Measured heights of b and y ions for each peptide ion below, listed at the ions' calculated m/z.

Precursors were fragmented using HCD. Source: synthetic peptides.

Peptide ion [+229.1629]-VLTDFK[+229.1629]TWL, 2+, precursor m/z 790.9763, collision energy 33
1263.771|10 (b7)
1252.714|410 (y8)
1162.724|20 (b6)
1139.630|260 (y7)
1038.582|140 (y6)
923.555|590 (y5)
805.466|100 (b5)
776.487|150 (y4)
725.429|850 (b8 2+)
658.397|860 (b4)
632.389|730 (b7 2+)
581.865|520 (b6 2+)
543.370|170 (b3)
442.323|470 (b2)
329.239|1000 (b1)
318.181|30 (y2)

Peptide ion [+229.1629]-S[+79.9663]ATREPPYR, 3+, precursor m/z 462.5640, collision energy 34
661.330|150 (y5)
606.287|50 (b8 2+)
532.288|1000 (y4)
524.755|30 (b7 2+)
495.262|140 (y8 2+)
476.229|160 (b6 2+)
459.743|90 (y7 2+)
435.235|260 (y3)
427.702|270 (b5 2+)
409.219|110 (y6 2+)
397.169|70 (b1)
363.181|170 (b4 2+)
338.182|50 (y2)
266.648|210 (y4 2+)
175.119|510 (y1)

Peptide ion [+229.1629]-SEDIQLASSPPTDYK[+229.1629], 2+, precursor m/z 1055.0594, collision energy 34
1570.780|30 (b13)
1548.847|30 (y12)
1435.763|30 (y11)
1307.704|70 (y10)
1194.620|140 (y9)
1160.600|100 (b9)
1123.583|150 (y8)
1073.568|140 (b8)
1036.551|150 (y7)
986.536|280 (b7)
949.519|770 (y6)
915.498|350 (b6)
852.466|190 (y5)
802.414|640 (b5)
755.414|40 (y4)
674.356|300 (b4)
654.366|90 (y3)
561.272|1000 (b3)
539.339|710 (y2)
446.245|120 (b2)
376.276|240 (y1)
317.202|80 (b1)

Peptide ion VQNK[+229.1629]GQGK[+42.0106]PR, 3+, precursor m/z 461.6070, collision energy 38
884.515|40 (b6)
684.379|320 (y6)
642.373|170 (y9 2+)
627.357|70 (y5)
578.343|1000 (y8 2+)
521.322|270 (y7 2+)
499.299|320 (y4)
442.277|30 (y3)
272.172|130 (y2)
228.134|150 (b2)
175.119|150 (y1)

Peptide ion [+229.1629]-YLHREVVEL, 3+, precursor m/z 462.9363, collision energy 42
1027.589|10 (b6)
928.520|20 (b5)
744.425|10 (y6)
643.377|110 (b3)
628.353|30 (b8 2+)
563.832|90 (b7 2+)
514.298|370 (b6 2+)
506.318|230 (b2)
464.764|1000 (b5 2+)
400.242|420 (b4 2+)
393.234|240 (b1)
322.192|60 (b3 2+)
132.102|430 (y1)

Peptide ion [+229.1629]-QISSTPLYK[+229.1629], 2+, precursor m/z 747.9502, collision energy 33
1137.672|260 (y8)
1119.625|90 (b8)
1024.588|340 (y7)
956.561|130 (b7)
937.556|130 (y6)
850.524|130 (y5)
749.476|970 (y4)
746.425|550 (b5)
652.423|40 (y3)
645.377|240 (b4)
558.345|230 (b3)
539.339|280 (y2)
471.313|510 (b2)
376.276|550 (y1)
358.229|1000 (b1)

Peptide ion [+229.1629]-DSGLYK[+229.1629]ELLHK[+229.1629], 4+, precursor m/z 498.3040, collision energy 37
868.545|20 (y5)
765.398|40 (b5)
739.437|230 (b9 2+)
694.937|30 (y7 2+)
682.895|550 (b8 2+)
626.353|1000 (b7 2+)
602.335|390 (b4)
561.832|520 (b6 2+)
549.340|10 (y10 3+)
513.335|700 (y2)
489.251|230 (b3)
434.776|10 (y5 2+)
432.229|20 (b2)
376.276|630 (y1)
370.255|30 (y4 2+)
345.197|40 (b1)
313.713|70 (y3 2+)
257.171|570 (y2 2+)

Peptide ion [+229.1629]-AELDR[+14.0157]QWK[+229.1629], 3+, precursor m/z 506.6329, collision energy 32
690.414|180 (y3)
658.361|680 (b4)
609.346|740 (y7 2+)
571.811|80 (b7 2+)
562.355|480 (y2)
544.824|360 (y6 2+)
543.334|200 (b3)
488.282|160 (y5 2+)
478.772|90 (b6 2+)
430.769|1000 (y4 2+)
430.250|310 (b2)
414.742|270 (b5 2+)
376.276|530 (y1)
301.207|50 (b1)

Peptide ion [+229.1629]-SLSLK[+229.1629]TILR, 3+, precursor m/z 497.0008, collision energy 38
1059.709|10 (y7)
859.593|10 (y5)
657.942|430 (b8 2+)
601.400|600 (b7 2+)
586.900|160 (y8 2+)
544.858|930 (b6 2+)
530.358|150 (y7 2+)
517.318|150 (b3)
502.335|70 (y4)
494.334|560 (b5 2+)
486.842|40 (y6 2+)
430.286|100 (b2)
401.287|30 (y3)
317.202|110 (b1)
288.203|50 (y2)
175.119|1000 (y1)

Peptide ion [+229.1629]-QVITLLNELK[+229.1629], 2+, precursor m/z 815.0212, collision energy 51
845.529|10 (y5)
784.513|40 (b5)
732.445|20 (y4)
671.429|140 (b4)
618.402|20 (y3)
570.381|200 (b3)
489.360|60 (y2)
457.297|450 (b2)
376.276|150 (y1)
358.229|1000 (b1)

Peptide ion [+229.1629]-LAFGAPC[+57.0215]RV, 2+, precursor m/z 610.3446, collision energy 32
946.502|80 (b7)
877.435|560 (y8)
806.398|310 (y7)
689.418|1000 (b5)
659.329|290 (y6)
618.381|320 (b4)
602.308|80 (y5)
551.805|530 (b8 2+)
531.271|170 (y4)
434.218|20 (y3)
414.291|450 (b2)
343.254|670 (b1)
274.187|50 (y2)